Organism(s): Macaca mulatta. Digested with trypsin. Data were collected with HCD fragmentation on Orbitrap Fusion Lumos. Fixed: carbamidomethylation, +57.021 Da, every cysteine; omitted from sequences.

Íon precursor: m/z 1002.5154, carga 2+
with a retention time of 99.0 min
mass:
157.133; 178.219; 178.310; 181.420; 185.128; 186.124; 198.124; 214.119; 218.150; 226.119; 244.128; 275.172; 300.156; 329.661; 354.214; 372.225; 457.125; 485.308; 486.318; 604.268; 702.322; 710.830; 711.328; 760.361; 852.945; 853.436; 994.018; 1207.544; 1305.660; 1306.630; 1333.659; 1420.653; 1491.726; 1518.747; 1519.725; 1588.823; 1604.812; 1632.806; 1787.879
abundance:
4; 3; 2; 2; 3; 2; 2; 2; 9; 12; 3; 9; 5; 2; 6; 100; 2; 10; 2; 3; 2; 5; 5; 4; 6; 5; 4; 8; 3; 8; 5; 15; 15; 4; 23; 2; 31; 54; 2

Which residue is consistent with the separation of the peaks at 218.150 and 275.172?
The spacing of 57.022 matches glycine (G), whose residue mass is 57.021.

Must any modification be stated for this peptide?
No modifications to list.

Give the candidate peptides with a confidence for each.
ALDMENFRTEVNVLPGAK, probability 99%

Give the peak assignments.
y4 372.23; b14 1632.81; a14 1604.81; b13 1519.73; b12 1420.65; a13 1491.73; int PGA 226.12; y5 485.31; y2 218.15; y3 275.17; b10 1207.54; y15++ 852.95; y4-H2O 354.21; b12++ isotope 711.33; b3 300.16; b12++ 710.83; b13++ 760.36; a2 157.13; b10++ 604.27; b2 185.13; int VN 214.12; b12-NH3++ 702.32; int VN-CO 186.12